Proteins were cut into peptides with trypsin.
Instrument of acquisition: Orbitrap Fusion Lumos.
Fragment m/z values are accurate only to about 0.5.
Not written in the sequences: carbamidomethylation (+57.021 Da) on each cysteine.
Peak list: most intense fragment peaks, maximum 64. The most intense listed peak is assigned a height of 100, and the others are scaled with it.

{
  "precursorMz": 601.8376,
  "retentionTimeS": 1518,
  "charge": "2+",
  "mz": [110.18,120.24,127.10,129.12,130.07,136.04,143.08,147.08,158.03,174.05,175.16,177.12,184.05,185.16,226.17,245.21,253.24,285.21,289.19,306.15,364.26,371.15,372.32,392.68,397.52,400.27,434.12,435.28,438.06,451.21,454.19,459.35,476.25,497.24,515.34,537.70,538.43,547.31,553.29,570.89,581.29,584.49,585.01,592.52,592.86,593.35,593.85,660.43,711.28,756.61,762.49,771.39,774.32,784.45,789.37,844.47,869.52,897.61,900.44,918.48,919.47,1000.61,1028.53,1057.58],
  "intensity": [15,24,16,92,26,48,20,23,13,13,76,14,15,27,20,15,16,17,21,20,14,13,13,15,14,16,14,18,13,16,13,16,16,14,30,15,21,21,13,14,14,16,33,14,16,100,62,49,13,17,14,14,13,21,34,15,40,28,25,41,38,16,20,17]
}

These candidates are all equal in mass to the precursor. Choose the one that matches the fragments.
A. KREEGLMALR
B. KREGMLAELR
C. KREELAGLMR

Best fit: C

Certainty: 0.99
Marked peaks: 175.16 (y1) | 285.21 (b2) | 289.19 (y2-NH3) | 306.15 (y2) | 476.25 (y4) | 547.31 (y5) | 592.86 (prec-H2O 2+) | 660.43 (y6) | 771.39 (y7-H2O) | 784.45 (b7) | 789.37 (y7) | 897.61 (b8) | 900.44 (y8-H2O) | 918.48 (y8) | 1000.61 (a9) | 1028.53 (b9) | 1057.58 (y9-NH3)